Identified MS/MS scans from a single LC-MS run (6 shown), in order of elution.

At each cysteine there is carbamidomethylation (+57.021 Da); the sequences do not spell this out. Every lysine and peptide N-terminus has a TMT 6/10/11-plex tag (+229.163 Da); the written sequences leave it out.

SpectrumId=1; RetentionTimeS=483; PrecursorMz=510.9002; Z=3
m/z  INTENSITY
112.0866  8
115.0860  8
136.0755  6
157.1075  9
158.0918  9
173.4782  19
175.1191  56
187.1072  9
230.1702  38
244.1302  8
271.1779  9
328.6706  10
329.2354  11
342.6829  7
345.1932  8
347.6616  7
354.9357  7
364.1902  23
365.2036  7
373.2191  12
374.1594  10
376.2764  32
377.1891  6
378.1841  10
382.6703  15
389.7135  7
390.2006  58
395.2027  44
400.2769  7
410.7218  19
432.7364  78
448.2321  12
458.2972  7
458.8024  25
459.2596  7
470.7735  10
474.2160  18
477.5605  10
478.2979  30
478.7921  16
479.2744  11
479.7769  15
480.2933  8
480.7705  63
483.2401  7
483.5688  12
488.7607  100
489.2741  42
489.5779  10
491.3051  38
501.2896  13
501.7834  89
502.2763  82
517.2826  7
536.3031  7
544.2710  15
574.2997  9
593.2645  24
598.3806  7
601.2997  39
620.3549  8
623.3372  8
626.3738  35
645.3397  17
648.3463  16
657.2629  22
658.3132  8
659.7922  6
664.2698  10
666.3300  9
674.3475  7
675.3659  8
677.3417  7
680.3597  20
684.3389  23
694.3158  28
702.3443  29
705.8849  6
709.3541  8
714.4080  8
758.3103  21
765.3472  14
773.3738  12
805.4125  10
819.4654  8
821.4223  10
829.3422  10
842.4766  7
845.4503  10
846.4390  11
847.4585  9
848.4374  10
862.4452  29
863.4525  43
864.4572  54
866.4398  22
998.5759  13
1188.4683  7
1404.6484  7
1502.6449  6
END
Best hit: CPGGTATM[Oxidation]DGYR - 0.99
Modified residues: oxidation on M8 | Calculated monoisotopic mass: 1529.6806 Da | Explained intensity: 26% | Bond coverage: 8 of 11 | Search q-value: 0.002
Marked peaks: [(112.0866, "imm(R-NH3)"), (136.0755, "imm(Y)"), (157.1075, "y1-H2O+"), (158.0918, "y1-NH3+"), (175.1191, "y1+"), (230.1702, "whole tag"), (377.1891, "y3-H2O+"), (378.1841, "y3-NH3+"), (390.2006, "b1+"), (395.2027, "y3+"), (459.2596, "a2+"), (544.2710, "b3+"), (593.2645, "y5-CH4SO+"), (601.2997, "b4+"), (657.2629, "y5+"), (674.3475, "a5+"), (684.3389, "b5-H2O+"), (694.3158, "y6-CH4SO+"), (702.3443, "b5+"), (758.3103, "y6+"), (765.3472, "y7-CH4SO+"), (773.3738, "b6+"), (829.3422, "y7+")]

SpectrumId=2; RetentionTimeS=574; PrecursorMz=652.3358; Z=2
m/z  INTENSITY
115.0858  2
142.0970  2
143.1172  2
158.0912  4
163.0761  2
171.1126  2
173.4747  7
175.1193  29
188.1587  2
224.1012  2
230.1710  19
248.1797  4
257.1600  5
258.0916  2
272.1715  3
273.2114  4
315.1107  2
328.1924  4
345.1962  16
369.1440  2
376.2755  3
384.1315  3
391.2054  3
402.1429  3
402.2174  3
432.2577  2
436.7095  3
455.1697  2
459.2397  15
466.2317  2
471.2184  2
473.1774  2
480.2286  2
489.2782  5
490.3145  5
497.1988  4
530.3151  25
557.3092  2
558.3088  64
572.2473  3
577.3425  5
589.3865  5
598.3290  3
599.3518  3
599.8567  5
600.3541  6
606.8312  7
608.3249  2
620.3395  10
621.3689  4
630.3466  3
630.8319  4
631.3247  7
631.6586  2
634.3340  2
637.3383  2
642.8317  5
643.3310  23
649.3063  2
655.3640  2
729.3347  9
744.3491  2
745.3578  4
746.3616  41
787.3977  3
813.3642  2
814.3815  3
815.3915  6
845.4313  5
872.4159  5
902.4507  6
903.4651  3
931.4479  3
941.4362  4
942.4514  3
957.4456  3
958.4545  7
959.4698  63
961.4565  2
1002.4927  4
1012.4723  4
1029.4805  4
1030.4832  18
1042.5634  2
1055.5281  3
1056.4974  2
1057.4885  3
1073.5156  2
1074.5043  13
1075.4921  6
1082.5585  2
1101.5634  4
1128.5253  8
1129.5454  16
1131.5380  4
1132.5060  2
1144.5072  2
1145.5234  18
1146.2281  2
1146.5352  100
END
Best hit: DGGVPCGSAVR - 0.99
Modified residues: only the fixed ones | Calculated monoisotopic mass: 1302.6553 Da | Explained intensity: 55% | Bond coverage: 9 of 10 | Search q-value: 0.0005
Marked peaks: [(143.1172, "internal-AV-CO"), (158.0912, "y1-NH3+"), (171.1126, "internal-AV"), (175.1193, "y1+"), (230.1710, "whole tag"), (257.1600, "y2-NH3+"), (258.0916, "internal-PC"), (315.1107, "internal-PCG"), (345.1962, "b1+"), (402.1429, "internal-PCGS"), (402.2174, "b2+"), (432.2577, "y4+"), (459.2397, "b3+"), (489.2782, "y5+"), (530.3151, "a4+"), (558.3088, "b4+"), (572.2473, "internal-PCGSAV"), (643.3310, "parent-H2O++"), (649.3063, "y6+"), (655.3640, "b5+"), (729.3347, "y7-NH3+"), (746.3616, "y7+"), (787.3977, "a6+"), (815.3915, "b6+"), (845.4313, "y8+"), (872.4159, "b7+"), (902.4507, "y9+"), (941.4362, "b8-H2O+"), (942.4514, "y10-NH3+"), (959.4698, "y10+"), (1002.4927, "a9+"), (1012.4723, "b9-H2O+"), (1030.4832, "b9+"), (1101.5634, "a10+"), (1129.5454, "b10+")]

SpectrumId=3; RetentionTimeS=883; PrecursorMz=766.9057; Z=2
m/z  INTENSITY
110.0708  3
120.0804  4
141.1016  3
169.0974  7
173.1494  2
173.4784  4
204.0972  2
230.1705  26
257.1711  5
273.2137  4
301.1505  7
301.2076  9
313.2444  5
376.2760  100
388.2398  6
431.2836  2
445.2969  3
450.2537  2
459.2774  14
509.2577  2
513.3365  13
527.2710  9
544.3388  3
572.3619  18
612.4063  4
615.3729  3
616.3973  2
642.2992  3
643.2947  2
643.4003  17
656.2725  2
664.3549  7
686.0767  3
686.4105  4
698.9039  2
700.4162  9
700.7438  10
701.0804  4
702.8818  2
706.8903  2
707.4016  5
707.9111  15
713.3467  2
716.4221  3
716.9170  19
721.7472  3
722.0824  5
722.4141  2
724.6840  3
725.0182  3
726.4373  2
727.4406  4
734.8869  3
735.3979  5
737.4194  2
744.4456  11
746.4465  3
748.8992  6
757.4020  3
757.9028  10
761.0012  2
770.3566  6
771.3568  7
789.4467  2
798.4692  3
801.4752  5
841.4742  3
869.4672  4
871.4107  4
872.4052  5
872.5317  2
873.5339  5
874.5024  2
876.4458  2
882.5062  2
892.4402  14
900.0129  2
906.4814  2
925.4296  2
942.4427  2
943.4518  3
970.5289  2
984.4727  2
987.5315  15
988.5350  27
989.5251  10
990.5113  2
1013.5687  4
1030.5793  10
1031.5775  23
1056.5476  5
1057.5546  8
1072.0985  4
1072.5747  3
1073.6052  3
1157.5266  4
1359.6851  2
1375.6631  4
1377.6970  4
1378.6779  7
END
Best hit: GYVDYSQDK - 0.90
Modified residues: only the fixed ones | Calculated monoisotopic mass: 1531.7924 Da | Explained intensity: 24% | Bond coverage: 4 of 8 | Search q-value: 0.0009 | Protein match: EF-hand domain-containing protein (CHLRE_10g466650v5, A8I1S7) | Taxon: Chlamydomonas reinhardtii
Marked peaks: [(230.1705, "whole tag"), (376.2760, "y1+"), (450.2537, "b2+"), (664.3549, "b4+"), (757.9028, "parent-H2O++"), (869.4672, "y5+"), (984.4727, "y6+"), (1157.5266, "b8+")]

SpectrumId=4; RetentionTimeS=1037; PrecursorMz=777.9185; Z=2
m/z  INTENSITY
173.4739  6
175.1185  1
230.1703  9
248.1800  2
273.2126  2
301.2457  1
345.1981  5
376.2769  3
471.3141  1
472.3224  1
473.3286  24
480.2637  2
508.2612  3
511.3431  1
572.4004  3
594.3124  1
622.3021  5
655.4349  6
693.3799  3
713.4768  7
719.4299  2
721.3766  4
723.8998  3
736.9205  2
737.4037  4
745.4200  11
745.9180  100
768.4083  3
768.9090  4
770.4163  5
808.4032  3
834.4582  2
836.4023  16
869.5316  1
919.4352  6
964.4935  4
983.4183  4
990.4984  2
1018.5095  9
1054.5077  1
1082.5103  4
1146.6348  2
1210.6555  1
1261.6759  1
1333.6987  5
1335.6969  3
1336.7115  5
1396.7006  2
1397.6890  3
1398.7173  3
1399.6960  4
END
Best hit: DYNVDM[Oxidation]VPK - 0.99
Modified residues: oxidation on M6 | Calculated monoisotopic mass: 1553.8165 Da | Explained intensity: 73% | Bond coverage: 8 of 8 | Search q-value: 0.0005 | Protein match: Guanosine nucleotide diphosphate dissociation inhibitor (CHLRE_09g388467v5, A8J146) | Taxon: Chlamydomonas reinhardtii
Marked peaks: [(230.1703, "whole tag"), (345.1981, "b1+"), (376.2769, "y1+"), (473.3286, "y2+"), (480.2637, "a2+"), (508.2612, "b2+"), (572.4004, "y3+"), (594.3124, "a3+"), (622.3021, "b3+"), (655.4349, "y4-CH4SO+"), (693.3799, "a4+"), (719.4299, "y4+"), (721.3766, "b4+"), (745.9180, "parent-CH4SO++"), (768.9090, "parent-H2O++"), (808.4032, "a5+"), (834.4582, "y5+"), (836.4023, "b5+"), (869.5316, "y6-CH4SO+"), (919.4352, "b6-CH4SO+"), (983.4183, "b6+"), (1018.5095, "b7-CH4SO+"), (1054.5077, "a7+"), (1082.5103, "b7+"), (1146.6348, "y8-CH4SO+"), (1210.6555, "y8+")]

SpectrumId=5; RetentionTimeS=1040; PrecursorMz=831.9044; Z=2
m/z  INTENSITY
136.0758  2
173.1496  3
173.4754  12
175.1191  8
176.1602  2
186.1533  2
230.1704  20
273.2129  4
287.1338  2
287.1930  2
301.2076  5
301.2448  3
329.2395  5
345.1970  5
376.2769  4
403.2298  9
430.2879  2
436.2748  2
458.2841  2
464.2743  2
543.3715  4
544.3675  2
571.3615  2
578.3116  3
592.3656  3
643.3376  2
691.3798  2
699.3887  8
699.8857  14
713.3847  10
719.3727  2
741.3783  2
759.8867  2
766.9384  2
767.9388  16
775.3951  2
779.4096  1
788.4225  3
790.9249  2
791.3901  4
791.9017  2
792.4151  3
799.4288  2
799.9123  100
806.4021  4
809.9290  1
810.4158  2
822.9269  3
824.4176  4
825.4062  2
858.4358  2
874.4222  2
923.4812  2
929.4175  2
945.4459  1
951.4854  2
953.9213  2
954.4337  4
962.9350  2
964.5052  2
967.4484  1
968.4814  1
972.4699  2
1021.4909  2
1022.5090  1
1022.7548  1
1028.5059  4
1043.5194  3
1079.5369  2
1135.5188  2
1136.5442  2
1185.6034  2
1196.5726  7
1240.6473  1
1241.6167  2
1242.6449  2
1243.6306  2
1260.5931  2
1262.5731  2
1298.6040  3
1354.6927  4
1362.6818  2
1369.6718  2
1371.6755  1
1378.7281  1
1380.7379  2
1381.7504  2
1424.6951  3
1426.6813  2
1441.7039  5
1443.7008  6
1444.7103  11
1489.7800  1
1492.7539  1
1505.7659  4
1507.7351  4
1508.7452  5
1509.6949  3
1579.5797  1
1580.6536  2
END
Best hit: AYNYM[Oxidation]GSLDVER - 0.90
Modified residues: oxidation on M5 | Calculated monoisotopic mass: 1661.7922 Da | Explained intensity: 21% | Bond coverage: 7 of 11 | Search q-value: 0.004 | Protein match: MIR domain-containing protein (CHLRE_16g665450v5, A0A2K3CTW4) | Taxon: Chlamydomonas reinhardtii
Marked peaks: [(136.0758, "imm(Y)"), (175.1191, "y1+"), (230.1704, "whole tag"), (273.2129, "a1+"), (287.1338, "y2-NH3+"), (301.2076, "b1+"), (403.2298, "y3+"), (436.2748, "a2+"), (464.2743, "b2+"), (578.3116, "b3+"), (713.3847, "a4+"), (741.3783, "b4+"), (775.3951, "y7+"), (824.4176, "b5-CH4SO+"), (858.4358, "y8-CH4SO+"), (1021.4909, "y9-CH4SO+"), (1196.5726, "b9-CH4SO+"), (1298.6040, "y11-CH4SO+"), (1424.6951, "b11-CH4SO+")]

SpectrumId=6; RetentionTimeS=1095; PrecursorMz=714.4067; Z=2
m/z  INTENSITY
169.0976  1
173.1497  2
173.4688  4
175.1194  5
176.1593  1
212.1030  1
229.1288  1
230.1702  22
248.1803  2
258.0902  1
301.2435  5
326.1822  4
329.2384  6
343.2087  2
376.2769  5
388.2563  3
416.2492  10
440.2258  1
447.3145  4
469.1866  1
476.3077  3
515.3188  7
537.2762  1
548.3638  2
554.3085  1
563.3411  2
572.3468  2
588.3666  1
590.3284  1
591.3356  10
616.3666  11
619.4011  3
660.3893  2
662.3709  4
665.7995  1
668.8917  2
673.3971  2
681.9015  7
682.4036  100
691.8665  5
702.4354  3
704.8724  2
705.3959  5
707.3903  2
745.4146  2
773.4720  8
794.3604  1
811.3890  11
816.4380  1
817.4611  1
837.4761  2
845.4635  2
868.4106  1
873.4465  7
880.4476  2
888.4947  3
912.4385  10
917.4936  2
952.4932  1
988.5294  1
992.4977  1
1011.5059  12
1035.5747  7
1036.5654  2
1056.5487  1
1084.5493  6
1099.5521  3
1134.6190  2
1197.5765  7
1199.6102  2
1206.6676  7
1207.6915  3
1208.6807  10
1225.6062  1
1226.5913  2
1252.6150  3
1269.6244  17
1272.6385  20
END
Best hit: VFDAM[Oxidation]ATAK - 0.90
Modified residues: oxidation on M5 | Calculated monoisotopic mass: 1426.7896 Da | Explained intensity: 48% | Bond coverage: 8 of 8 | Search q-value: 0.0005 | Protein match: ABC transporter domain-containing protein (CHLRE_14g618400v5, A0A2K3CXR7) | Taxon: Chlamydomonas reinhardtii
Marked peaks: [(230.1702, "whole tag"), (301.2435, "a1+"), (329.2384, "b1+"), (376.2769, "y1+"), (447.3145, "y2+"), (476.3077, "b2+"), (548.3638, "y3+"), (563.3411, "a3+"), (591.3356, "b3+"), (619.4011, "y4+"), (662.3709, "b4+"), (682.4036, "parent-CH4SO++"), (702.4354, "y5-CH4SO+"), (705.3959, "parent-H2O++"), (745.4146, "b5-CH4SO+"), (773.4720, "y6-CH4SO+"), (837.4761, "y6+"), (880.4476, "b6+"), (917.4936, "b7-CH4SO+"), (952.4932, "y7+"), (988.5294, "b8-CH4SO+"), (1035.5747, "y8-CH4SO+"), (1099.5521, "y8+")]

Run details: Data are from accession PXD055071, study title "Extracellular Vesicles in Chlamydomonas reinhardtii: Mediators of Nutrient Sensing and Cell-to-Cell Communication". The origin of the sample is Chlamydomonas reinhardtii. The study examines extracellular vesicles released by the green microalga Chlamydomonas reinhardtii at different growth stages and under nitrogen depletion. EV proteomes were compared across logarithmic growth, nitrogen depletion and plateau (stationary) stage cultures, each in triplicate. The peptides come from proteins digested with trypsin. How were the spectra acquired? On Orbitrap Fusion, using HCD.